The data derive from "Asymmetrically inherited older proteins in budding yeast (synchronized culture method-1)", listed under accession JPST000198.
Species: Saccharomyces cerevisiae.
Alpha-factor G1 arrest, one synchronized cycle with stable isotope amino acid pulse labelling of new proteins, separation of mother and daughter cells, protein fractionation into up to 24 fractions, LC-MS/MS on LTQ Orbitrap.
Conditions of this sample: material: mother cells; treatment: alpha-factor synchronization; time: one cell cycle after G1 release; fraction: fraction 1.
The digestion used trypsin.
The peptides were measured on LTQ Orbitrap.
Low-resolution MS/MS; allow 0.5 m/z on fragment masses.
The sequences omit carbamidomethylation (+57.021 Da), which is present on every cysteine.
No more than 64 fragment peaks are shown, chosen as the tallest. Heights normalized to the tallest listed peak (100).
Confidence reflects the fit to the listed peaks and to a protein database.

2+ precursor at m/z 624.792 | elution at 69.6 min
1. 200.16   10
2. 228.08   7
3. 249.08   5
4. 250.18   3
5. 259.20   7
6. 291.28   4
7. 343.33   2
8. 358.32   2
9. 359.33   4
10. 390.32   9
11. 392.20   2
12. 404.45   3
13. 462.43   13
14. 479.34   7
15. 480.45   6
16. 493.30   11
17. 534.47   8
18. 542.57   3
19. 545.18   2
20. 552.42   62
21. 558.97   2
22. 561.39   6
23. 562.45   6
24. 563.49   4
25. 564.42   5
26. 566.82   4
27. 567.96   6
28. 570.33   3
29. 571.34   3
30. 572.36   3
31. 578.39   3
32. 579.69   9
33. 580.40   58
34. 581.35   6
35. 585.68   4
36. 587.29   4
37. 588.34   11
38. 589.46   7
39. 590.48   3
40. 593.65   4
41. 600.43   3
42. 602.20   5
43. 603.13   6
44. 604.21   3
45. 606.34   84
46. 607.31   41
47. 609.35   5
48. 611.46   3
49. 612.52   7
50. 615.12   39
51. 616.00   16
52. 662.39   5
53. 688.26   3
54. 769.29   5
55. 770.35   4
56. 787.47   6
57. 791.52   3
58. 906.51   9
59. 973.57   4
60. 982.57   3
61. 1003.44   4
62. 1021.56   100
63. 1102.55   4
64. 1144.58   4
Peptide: NIDDETVWEK
Chance of being right: 99%
Modifications: none; Chemical formula: C54H81N13O21; Calculated monoisotopic mass: 1247.5670 Da; Backbone bonds with an ion: 8 of 9; Source protein: Histone-lysine N-methyltransferase SET5 (SET5, P38890); Protein positions: 312-321; Order not shown by the fragments: N1-I2
What each peak is: 200.16 a2, 228.08 b2, 259.20 y2-NH3, 343.33 b3, 462.43 y3, 561.39 y4, 570.33 b5-NH3, 587.29 b5, 662.39 y5, 688.26 b6, 787.47 b7, 791.52 y6, 906.51 y7, 973.57 b8, 1003.44 y8-H2O, 1021.56 y8, 1102.55 b9